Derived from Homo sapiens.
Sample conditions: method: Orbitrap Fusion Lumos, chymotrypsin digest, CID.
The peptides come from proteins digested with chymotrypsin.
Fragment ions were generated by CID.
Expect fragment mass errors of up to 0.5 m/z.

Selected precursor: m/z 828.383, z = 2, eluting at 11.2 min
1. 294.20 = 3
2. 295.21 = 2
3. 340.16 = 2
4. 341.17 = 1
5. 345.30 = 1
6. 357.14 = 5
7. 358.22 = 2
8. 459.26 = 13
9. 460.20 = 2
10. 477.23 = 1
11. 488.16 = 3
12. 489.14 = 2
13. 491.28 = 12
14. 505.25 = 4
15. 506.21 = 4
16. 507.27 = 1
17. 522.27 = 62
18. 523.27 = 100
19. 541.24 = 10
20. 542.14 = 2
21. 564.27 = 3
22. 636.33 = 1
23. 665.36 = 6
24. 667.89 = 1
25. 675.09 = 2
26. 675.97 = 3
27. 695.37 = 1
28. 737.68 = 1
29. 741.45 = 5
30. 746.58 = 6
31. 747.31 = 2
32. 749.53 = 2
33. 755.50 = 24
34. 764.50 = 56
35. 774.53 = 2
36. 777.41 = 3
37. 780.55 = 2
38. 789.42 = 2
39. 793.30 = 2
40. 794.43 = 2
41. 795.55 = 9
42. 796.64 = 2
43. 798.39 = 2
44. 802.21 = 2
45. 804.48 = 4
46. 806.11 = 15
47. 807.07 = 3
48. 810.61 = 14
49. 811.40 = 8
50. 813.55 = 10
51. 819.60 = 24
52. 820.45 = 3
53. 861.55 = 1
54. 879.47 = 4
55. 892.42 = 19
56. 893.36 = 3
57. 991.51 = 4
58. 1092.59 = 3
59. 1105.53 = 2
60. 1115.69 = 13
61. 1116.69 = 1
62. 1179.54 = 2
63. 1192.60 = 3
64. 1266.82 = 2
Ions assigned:
y5	564.27
y6	665.36
y7	764.50
y8	879.47
y14²⁺	741.45
b8	777.41
b9	892.42
b10	991.51
b11	1092.59
b12	1179.54
b15²⁺	755.50
y4-H2O	459.26
y11-NH3	1192.60
a6	506.21
precursor-H2O²⁺	819.60
b9+i	893.36
Best candidate: SSGSQSSRDVTSSSRQ
Match confidence: 99%
Formula: C61H106N24O30; Explained intensity: 34%; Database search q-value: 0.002; From protein: Keratin, type I cytoskeletal 14 (KRT14, P02533); Residues: 432-447; Measured neutral mass: 1654.751 Da; Stretches of unproven order: G3-R8, S13-R15